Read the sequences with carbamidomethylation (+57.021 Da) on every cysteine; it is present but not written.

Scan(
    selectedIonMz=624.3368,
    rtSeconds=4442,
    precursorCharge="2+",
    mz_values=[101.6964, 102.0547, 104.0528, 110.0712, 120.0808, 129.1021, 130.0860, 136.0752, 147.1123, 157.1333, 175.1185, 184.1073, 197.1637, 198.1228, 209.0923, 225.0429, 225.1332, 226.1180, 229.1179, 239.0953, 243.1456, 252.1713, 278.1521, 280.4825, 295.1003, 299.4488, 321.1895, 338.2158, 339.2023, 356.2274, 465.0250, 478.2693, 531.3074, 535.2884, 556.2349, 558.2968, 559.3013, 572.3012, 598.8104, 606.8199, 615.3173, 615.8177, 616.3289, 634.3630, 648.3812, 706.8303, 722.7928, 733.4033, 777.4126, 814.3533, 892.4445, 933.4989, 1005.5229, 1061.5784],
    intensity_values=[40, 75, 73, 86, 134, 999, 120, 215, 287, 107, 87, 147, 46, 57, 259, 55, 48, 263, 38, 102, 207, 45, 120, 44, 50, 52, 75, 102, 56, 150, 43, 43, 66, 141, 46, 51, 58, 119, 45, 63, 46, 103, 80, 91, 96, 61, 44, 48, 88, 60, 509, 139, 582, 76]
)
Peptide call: NKLDEIGSLMK
Probability: 99%
PTMs: none
Bond coverage: 8 of 10
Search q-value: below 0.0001
Protein: Galactokinase (galK, A0ABM5M2A2)
Protein positions: 291-301
Measured neutral mass: 1246.659 Da
Order not shown by the fragments: N1-K2, S8-L9
Annotated peaks: Imm-E at 102.0547, Imm-M at 104.0528, y_1-H2O at 129.1021, y_1-NH3 at 130.0860, y_1 at 147.1123, b_2-H2O at 225.1332, b_2-NH3 at 226.1180, internal LD at 229.1179, b_2 at 243.1456, y_2 at 278.1521, b_3-H2O at 338.2158, b_3-NH3 at 339.2023, b_3 at 356.2274, y_4 at 478.2693, y_5 at 535.2884, parent-NH3^2 at 615.8177, y_6 at 648.3812, y_7 at 777.4126, y_8 at 892.4445, y_9 at 1005.5229

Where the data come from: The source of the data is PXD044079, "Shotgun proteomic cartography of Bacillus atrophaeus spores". Biological source: Bacillus atrophaeus ATCC 9372. Conditions of this sample: strain: ATCC 9372; material: spores; extract: SDS-PAGE single band, trypsin digest. Proteins were digested with trypsin. Measurements were performed with Q Exactive HF as the instrument.